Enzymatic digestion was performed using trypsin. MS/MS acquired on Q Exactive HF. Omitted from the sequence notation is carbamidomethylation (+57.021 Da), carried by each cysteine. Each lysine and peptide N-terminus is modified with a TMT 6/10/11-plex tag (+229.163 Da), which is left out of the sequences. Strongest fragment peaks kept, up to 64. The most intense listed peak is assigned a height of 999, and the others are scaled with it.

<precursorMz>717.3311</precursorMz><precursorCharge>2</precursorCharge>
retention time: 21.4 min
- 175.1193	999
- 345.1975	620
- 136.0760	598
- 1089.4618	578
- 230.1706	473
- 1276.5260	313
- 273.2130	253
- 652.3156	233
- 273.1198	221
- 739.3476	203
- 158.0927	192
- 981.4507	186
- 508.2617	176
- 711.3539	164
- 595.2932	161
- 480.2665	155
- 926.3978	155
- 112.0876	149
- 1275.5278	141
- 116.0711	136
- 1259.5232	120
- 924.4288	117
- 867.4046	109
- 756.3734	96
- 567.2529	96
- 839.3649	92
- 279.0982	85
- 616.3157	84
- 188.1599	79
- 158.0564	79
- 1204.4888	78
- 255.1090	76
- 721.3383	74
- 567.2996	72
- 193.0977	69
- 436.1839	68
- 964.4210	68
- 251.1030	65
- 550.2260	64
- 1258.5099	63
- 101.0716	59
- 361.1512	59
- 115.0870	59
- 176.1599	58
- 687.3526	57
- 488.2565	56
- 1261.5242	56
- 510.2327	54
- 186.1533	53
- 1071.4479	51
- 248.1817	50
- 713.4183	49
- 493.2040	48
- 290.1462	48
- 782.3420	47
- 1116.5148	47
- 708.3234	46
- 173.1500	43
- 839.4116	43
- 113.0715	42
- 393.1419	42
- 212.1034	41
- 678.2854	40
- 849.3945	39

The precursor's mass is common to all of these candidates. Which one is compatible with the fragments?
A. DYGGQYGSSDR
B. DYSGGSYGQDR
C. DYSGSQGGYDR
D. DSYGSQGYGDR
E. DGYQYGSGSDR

Option C: DYSGSQGGYDR. Per candidate, the matched b and y ions number 7 for A, 11 for B, 16 for C, 14 for D and 5 for E.

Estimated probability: 0.99
Peak annotations: 101.0716 immonium Q, 112.0876 immonium R-NH3, 136.0760 immonium Y, 158.0927 y1-NH3, 175.1193 y1, 230.1706 cleaved tag, 251.1030 internal-YS, 273.1198 y2-NH3, 279.0982 internal-YD, 290.1462 y2, 345.1975 b1, 393.1419 internal-GGYD, 436.1839 y3-NH3, 480.2665 a2, 493.2040 y4-NH3, 508.2617 b2, 510.2327 y4, 550.2260 y5-NH3, 567.2529 y5, 567.2996 a3, 595.2932 b3, 652.3156 b4, 678.2854 y6-NH3, 708.3234 precursor-H2O^2, 711.3539 a5, 721.3383 b5-H2O, 739.3476 b5, 782.3420 y7, 839.3649 y8, 839.4116 a6, 849.3945 b6-H2O, 867.4046 b6, 924.4288 b7, 926.3978 y9, 964.4210 b8-NH3, 981.4507 b8, 1071.4479 y10-H2O, 1089.4618 y10